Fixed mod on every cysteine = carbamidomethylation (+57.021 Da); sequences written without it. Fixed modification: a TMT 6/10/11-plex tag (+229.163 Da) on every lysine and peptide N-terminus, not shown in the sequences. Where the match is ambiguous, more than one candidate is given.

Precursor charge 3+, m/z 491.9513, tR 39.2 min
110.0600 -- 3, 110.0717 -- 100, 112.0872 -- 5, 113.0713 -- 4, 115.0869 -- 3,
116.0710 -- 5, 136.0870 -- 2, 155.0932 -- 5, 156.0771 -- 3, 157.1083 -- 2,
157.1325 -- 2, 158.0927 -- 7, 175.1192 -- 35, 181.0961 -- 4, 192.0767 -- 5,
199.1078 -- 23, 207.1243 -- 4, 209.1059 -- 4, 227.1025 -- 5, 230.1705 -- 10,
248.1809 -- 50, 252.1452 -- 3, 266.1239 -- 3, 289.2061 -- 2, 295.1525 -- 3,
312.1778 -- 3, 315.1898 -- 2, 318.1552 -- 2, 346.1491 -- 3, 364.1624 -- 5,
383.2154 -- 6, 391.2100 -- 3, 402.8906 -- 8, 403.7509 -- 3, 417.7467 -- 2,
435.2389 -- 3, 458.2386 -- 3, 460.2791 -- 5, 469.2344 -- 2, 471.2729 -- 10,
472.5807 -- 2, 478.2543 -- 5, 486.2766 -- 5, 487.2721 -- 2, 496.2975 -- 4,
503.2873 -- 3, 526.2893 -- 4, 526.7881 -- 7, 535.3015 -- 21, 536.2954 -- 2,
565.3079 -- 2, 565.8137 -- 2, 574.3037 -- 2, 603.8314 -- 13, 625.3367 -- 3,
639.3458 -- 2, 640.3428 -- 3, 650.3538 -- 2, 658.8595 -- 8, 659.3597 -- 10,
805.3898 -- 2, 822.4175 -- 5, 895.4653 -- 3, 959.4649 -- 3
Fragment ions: 175.1192 = y1, 503.2873 = y5, 252.1452 = y5^2+, 640.3428 = y6, 417.7467 = b3^2+, 486.2766 = b4^2+, 565.3079 = b6^2+, 650.3538 = b8^2+, 157.1083 = y1-18, 158.0927 = y1-17, 110.0717 = imm. H, 112.0872 = imm. R-17, 565.8137 = b6^2+ iso1
Peptide: KSCHTGLGR - fairly confident
Modified residues: only the fixed ones
Chemical formula: C56[13C]8H110N18[15N]2O17S
Calculated monoisotopic mass: 1472.8288 Da
Error: +2.2 ppm
Cleavages seen: 4 of 8
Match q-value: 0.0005
Measured neutral mass: 1472.832 Da
Stretches of unproven order: K1-C3, T5-G6, L7-G8

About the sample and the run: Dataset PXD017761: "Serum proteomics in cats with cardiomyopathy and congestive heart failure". The sample was obtained from Felis catus. Digest: trypsin. Instrument of acquisition: Q Exactive.